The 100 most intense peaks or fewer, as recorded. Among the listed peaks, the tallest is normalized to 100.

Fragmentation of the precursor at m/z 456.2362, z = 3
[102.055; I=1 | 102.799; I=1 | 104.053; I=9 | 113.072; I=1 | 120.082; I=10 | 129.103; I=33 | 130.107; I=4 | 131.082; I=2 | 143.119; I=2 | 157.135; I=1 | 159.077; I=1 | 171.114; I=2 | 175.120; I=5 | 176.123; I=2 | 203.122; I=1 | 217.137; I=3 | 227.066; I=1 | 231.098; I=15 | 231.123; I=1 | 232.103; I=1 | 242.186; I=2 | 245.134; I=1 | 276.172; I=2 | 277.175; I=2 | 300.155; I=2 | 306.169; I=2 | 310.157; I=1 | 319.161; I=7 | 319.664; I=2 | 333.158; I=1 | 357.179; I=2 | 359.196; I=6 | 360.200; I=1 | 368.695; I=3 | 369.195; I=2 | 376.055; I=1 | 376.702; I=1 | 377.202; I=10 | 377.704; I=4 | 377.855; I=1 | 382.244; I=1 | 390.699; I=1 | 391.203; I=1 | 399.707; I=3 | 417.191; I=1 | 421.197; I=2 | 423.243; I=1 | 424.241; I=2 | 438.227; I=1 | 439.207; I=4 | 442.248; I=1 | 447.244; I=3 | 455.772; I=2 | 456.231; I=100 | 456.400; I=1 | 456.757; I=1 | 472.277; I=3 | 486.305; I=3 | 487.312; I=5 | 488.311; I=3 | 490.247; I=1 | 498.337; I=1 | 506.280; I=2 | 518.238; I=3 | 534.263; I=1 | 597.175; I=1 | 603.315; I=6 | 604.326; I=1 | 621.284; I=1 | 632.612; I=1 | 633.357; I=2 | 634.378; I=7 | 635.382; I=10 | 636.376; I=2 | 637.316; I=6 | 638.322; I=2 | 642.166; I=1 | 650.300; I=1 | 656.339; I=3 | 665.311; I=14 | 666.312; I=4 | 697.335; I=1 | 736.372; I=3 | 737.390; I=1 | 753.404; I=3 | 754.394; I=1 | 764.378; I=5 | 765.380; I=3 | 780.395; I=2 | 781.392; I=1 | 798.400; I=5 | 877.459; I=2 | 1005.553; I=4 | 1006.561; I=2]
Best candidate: MERTFVMIKPD
Confidence in the match: high
Mods: none
Chemical formula: C60H99N15O17S2
Precursor error: +6.1 ppm
Matched intensity: 50%
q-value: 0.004
Measured neutral mass: 1365.687 Da
Termini: one end was not made by the enzyme
Stretches of unproven order: M1-R3, P10-D11
Annotation: y2 at 231.10, y3 at 359.20, y4 at 472.28, y5 at 603.32, b3 at 417.19, b4 at 518.24, b5 at 665.31, b5(2+) at 333.16, b6 at 764.38, b7-18(2+) at 439.21, a4 at 490.25, a5 at 637.32, parent(3+) at 456.23, imm. E at 102.06, imm. M at 104.05, imm. F at 120.08, y2 M+1 at 232.10, y3 M+1 at 360.20, a5 M+1 at 638.32, b5 M+1 at 666.31, b6 M+1 at 765.38

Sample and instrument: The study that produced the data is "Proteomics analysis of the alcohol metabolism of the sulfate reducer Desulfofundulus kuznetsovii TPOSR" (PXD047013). The analysed material came from Desulfofundulus sp. TPOSR. Conditions of this sample: strain: TPOSR (DSM 110707); genome: GCF_011393055.1; material: cells; treatment: methanol (20 mM) as electron donor; time: mid-exponential phase. The proteins underwent trypsin digestion. These are HCD spectra acquired on Orbitrap Exploris 480.